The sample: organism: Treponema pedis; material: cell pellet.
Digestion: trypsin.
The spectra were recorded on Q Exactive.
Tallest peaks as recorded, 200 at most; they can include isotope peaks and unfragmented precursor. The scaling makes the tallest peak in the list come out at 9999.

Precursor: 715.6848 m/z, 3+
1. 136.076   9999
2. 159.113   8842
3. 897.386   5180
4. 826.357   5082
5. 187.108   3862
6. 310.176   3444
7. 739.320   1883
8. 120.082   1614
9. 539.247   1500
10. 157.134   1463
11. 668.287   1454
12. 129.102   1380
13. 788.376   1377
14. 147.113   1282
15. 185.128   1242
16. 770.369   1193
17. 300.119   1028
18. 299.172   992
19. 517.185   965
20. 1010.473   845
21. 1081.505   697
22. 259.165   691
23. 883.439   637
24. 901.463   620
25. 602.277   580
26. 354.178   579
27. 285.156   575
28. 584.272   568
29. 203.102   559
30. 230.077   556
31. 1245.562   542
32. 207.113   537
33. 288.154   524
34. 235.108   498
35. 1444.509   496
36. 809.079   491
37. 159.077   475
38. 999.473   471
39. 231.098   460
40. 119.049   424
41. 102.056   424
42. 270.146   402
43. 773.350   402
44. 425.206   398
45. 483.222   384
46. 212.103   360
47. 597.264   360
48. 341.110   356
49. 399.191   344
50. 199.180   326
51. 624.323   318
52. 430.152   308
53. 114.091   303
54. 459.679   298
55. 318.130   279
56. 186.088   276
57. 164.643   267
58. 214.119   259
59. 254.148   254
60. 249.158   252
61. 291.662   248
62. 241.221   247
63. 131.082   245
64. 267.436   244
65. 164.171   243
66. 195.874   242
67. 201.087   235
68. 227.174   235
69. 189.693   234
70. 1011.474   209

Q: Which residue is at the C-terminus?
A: Lysine, written K.

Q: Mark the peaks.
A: Y immonium (136.076), a2 (159.113), y8 (897.386), y7 (826.357), b2 (187.108), y2 (310.176), y6 (739.320), y4 (539.247), internal AL-CO (157.134), y5 (668.287), y1-H2O (129.102), b8 (788.376), y1 (147.113), internal AL (185.128), b8-H2O (770.369), internal TES-H2O (300.119), internal NAL (299.172), y9 (1010.473), y10 (1081.505), b9-H2O (883.439), b9 (901.463), internal VNA (285.156), internal TE-CO (203.102), internal ND (230.077), internal YA-CO (207.113), b3 (288.154), internal YA (235.108), internal AS (159.077), internal TE (231.098), E immonium (102.056), b3-H2O (270.146), y3 (425.206), b4-H2O (399.191), internal TES (318.130), internal NA (186.088), internal VN (214.119), internal AS-CO (131.082), internal AE (201.087), y9 isotope (1011.474)

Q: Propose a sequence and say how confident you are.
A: SVTESVNALYALASAENDYK
ID confidence: 0.99

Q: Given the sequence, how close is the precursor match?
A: Calc. m/z 715.6831, error +2.4 ppm.

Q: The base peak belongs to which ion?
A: At m/z 136.076 the ion is Y immonium, which denotes the immonium ion of tyrosine.

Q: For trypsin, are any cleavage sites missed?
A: It has none.

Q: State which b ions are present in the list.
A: b2, b3, b8 and b9.